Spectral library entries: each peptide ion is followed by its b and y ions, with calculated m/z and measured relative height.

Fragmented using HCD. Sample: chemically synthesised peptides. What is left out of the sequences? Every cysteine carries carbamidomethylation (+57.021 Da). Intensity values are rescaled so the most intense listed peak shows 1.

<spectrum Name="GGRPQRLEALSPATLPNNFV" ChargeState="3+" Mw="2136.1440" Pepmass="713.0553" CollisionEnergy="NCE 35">
<mass>118.0863 265.1547 271.1513 383.2275 447.7488 483.2674 539.8094 583.3254 590.2933 631.8518 667.3704 703.3774 717.8942 765.4478 774.4363 879.9841 937.0056</mass>
<relInt>0.010 0.120 0.168 0.040 0.087 0.038 0.061 0.244 0.137 0.048 0.375 0.038 1.000 0.139 0.705 0.254 0.215</relInt>
<ann>"y1" "y2" "b3" "b7++" "b8++" "b9++" "b10++" "b11++" "y5" "b12++" "b13++" "y6" "b14++" "b7" "b15++" "b17++" "b18++"</ann>
</spectrum>

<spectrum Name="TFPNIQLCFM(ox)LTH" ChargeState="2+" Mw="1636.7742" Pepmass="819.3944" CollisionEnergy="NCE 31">
<mass>156.0768 249.1234 257.1244 370.2085 517.2439 664.3123 695.3363 824.3430 937.4270 1065.4856 1178.5697 1292.6125 1389.6654</mass>
<relInt>1.000 0.139 0.251 0.147 0.177 0.182 0.542 0.374 0.363 0.195 0.181 0.146 0.192</relInt>
<ann>"y1" "b2" "y2" "y3" "y4" "y5" "y11++" "y6" "y7" "y8" "y9" "y10" "y11"</ann>
</spectrum>

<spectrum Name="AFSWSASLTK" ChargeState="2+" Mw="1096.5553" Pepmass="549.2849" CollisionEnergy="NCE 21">
<mass>147.1128 219.1128 248.1605 306.1448 361.2445 396.7162 440.2322 448.2766 513.7664 519.3137 606.3457 792.4250 879.4570</mass>
<relInt>0.040 0.449 0.035 0.152 0.026 0.022 0.174 0.045 0.081 0.075 0.302 0.250 1.000</relInt>
<ann>"y1" "b2" "y2" "b3" "y3" "y7++" "y8++" "y4" "y9++" "y5" "y6" "y7" "y8"</ann>
</spectrum>

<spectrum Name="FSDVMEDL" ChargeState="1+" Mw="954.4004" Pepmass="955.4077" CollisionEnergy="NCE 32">
<mass>132.1019 235.1077 247.1288 350.1347 449.2031 507.2119</mass>
<relInt>0.040 0.111 0.089 1.000 0.164 0.049</relInt>
<ann>"y1" "b2" "y2" "b3" "b4" "y4"</ann>
</spectrum>

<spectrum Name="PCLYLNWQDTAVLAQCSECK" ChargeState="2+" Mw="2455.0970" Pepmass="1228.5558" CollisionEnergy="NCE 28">
<mass>258.0907 371.1747 523.2181 534.2381 647.3221 683.2487 761.3651 811.3073 882.3444 947.4444 995.4285 1075.5029 1165.5341 1190.5299 1266.5817 1381.6086 1461.6831 1509.6672 1695.7465</mass>
<relInt>0.402 0.622 0.234 0.639 0.287 0.514 0.358 0.491 0.896 0.203 1.000 0.094 0.339 0.104 0.282 0.134 0.085 0.151 0.119</relInt>
<ann>"b2" "b3" "y4" "b4" "b5" "y5" "b6" "y6" "y7" "b7" "y8" "b8" "y10" "b9" "y11" "y12" "b12" "y13" "y14"</ann>
</spectrum>

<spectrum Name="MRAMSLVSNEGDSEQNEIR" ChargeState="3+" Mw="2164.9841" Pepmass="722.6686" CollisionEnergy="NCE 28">
<mass>175.1190 288.2030 330.1772 345.6749 395.2091 417.2456 438.2145 438.7251 490.2265 531.2885 560.2679 577.2585 588.7600 645.7815 646.2921 659.3471 689.2975 689.8081 690.3426 788.3897 789.4109 875.4218 876.4430 939.9015 990.4487 990.4860 1047.4701 1119.5286 1176.5127 1290.5557 1291.5769 1377.5876 1378.6090</mass>
<relInt>0.210 0.208 0.023 0.023 0.118 0.113 0.039 0.097 0.048 0.302 0.312 0.140 0.041 0.036 0.050 0.386 0.031 0.041 0.750 0.288 1.000 0.453 0.500 0.039 0.426 0.426 0.891 0.126 0.203 0.092 0.100 0.080 0.083</relInt>
<ann>"y1" "y2" "y5++" "b6++" "b7++" "y3" "y7++" "b8++" "b4" "y4" "b10++" "b5" "y10++" "y11++" "b12++" "y5" "y12++" "b13++" "b6" "y6" "b7" "y7" "b8" "b17++" "y8" "b9" "y9" "b10" "y10" "y11" "b12" "y12" "b13"</ann>
</spectrum>

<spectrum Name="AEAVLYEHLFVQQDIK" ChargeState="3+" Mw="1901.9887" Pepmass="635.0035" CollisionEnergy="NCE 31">
<mass>147.1128 201.0870 260.1969 272.1241 503.2824 564.3140 631.3409 710.3670 730.4094 766.9090 816.4432 851.9618 877.4778 990.5618 1256.6633</mass>
<relInt>0.578 0.950 0.450 0.622 0.122 0.385 0.241 0.529 0.349 0.707 0.354 1.000 0.422 0.168 0.103</relInt>
<ann>"y1" "b2" "y2" "b3" "y4" "y9++" "y5" "y11++" "y6" "y12++" "y13++" "y14++" "y7" "y8" "y10"</ann>
</spectrum>

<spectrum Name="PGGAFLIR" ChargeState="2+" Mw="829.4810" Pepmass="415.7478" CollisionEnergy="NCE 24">
<mass>155.0815 175.1190 212.1030 274.6814 283.1401 288.2030 401.2871 430.2085 543.2925 548.3555 619.3926 676.4141 733.4355</mass>
<relInt>0.181 0.076 0.073 0.012 0.126 0.040 0.080 0.038 0.031 0.193 0.056 0.383 1.000</relInt>
<ann>"b2" "y1" "b3" "y4++" "b4" "y2" "y3" "b5" "b6" "y4" "y5" "y6" "y7"</ann>
</spectrum>

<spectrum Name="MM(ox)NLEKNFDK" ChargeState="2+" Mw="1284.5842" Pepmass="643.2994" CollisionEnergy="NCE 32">
<mass>147.1128 262.1397 279.0832 393.1261 409.2082 504.2614 506.2101 523.2511 570.2466 577.7792 635.2527 651.3461 780.3887 877.3906 893.4727 1007.5156 1024.4591 1139.4860 1154.5510</mass>
<relInt>0.789 0.395 0.628 0.389 0.208 0.234 0.219 0.404 0.055 0.602 0.129 0.410 0.665 0.073 0.376 1.000 0.109 0.151 0.093</relInt>
<ann>"y1" "y2" "b2" "b3" "y3" "y8++" "b4" "y4" "b9++" "y9++" "b5" "y5" "y6" "b7" "y7" "y8" "b8" "b9" "y9"</ann>
</spectrum>

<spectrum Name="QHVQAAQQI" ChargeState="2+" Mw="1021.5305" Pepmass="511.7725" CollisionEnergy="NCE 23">
<mass>132.1019 260.1605 266.1248 282.6481 318.1666 365.1932 382.1959 388.2191 446.2252 459.2562 493.2518 530.2933 564.2889 635.3260 658.3519 757.4203 763.3846 891.4431</mass>
<relInt>0.173 0.540 0.060 0.039 0.219 0.084 0.716 0.115 0.802 0.067 0.206 0.050 0.357 0.851 0.025 0.017 1.000 0.294</relInt>
<ann>"y1" "y2" "b2" "b5++" "b6++" "b3" "b7++" "y3" "b8++" "y4" "b4" "y5" "b5" "b6" "y6" "y7" "b7" "b8"</ann>
</spectrum>

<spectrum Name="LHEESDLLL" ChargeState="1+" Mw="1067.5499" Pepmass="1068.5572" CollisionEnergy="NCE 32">
<mass>251.1503 380.1928 509.2354 596.2675 711.2944 824.3785 937.4625 955.4731</mass>
<relInt>0.720 0.541 0.241 0.090 0.898 1.000 0.450 0.109</relInt>
<ann>"b2" "b3" "b4" "b5" "b6" "b7" "b8" "y8"</ann>
</spectrum>

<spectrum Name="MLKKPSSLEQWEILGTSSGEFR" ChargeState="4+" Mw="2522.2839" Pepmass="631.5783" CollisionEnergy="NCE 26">
<mass>175.1190 226.1186 245.1318 322.1874 443.5726 486.5868 508.2514 533.7800 571.8156 595.2834 614.6658 664.8552 682.3155 729.3765 755.3702 783.3632 785.9185 840.3846 842.4606 870.9713 921.4951 953.4687</mass>
<relInt>0.062 0.053 0.089 0.089 0.053 0.096 0.284 0.075 0.139 0.357 0.088 0.242 0.337 0.798 0.057 0.170 1.000 0.665 0.222 0.093 0.088 0.139</relInt>
<ann>"y1" "y3++" "b2" "y2" "b11+++" "b12+++" "y4" "y10++" "b10++" "y5" "b16+++" "b11++" "y6" "b12++" "y13++" "y7" "b13++" "y8" "b14++" "b15++" "b16++" "y9"</ann>
</spectrum>